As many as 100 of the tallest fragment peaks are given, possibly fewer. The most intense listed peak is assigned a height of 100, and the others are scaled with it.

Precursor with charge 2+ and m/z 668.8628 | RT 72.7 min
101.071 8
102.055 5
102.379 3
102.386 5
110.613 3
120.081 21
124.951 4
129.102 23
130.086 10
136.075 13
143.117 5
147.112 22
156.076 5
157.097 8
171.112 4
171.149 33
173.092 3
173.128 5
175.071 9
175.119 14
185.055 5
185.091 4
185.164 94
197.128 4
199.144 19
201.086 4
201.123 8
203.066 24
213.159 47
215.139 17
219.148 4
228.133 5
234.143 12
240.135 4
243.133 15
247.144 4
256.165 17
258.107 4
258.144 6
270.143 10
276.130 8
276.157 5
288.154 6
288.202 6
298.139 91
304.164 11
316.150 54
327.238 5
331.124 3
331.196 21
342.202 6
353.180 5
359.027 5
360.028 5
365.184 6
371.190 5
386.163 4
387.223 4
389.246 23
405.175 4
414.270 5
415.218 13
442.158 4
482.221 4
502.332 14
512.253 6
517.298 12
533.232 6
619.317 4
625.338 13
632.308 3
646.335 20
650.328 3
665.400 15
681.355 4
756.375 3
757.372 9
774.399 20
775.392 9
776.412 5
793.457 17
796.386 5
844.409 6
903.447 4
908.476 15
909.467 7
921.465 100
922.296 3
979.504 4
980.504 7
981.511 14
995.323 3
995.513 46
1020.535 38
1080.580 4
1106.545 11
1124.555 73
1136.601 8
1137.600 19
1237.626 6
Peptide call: VLESDQYLTLR
Confidence: high, 90%
Chemical formula: C59H97N15O20; Calculated mass: 1335.7034 Da; Backbone bonds with an ion: 10 of 10; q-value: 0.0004; Measured neutral mass: 1335.711 Da; Order not shown by the fragments: none
Peak labels:
185.16,a2
1124.56,y9
213.16,b2
995.51,y8
389.25,y3
793.46,y6
908.48,y7
665.40,y5
502.33,y4
175.12,y1
136.08,imm(Y)
1106.55,y9-H2O
101.07,imm(Q)
342.20,b3
1237.63,y10
288.20,y2
102.06,imm(E)
619.32,y10++
331.12,int(SDQ)
Likely co-fragmented peptide: VVGVALDYSVPSK/2 at m/z 667.37, with y1 147.11, b2 199.14, y2 234.14, b3 256.17, y3 331.20, y5 517.30, y9 979.50

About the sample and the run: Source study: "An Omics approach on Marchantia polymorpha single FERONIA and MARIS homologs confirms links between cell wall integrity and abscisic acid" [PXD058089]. The biological material was derived from Marchantia polymorpha. Conditions of this sample: run type: fraction series; material: thallus with rhizoids; pooled conditions: Tak-1, Tak-2, Mpfer-1, Mpmri-1; extract: strong cation exchange fractionation; fraction: SCX fraction 5. Protein digestion was performed with trypsin. Instrument = Q Exactive Plus; fragmentation = HCD.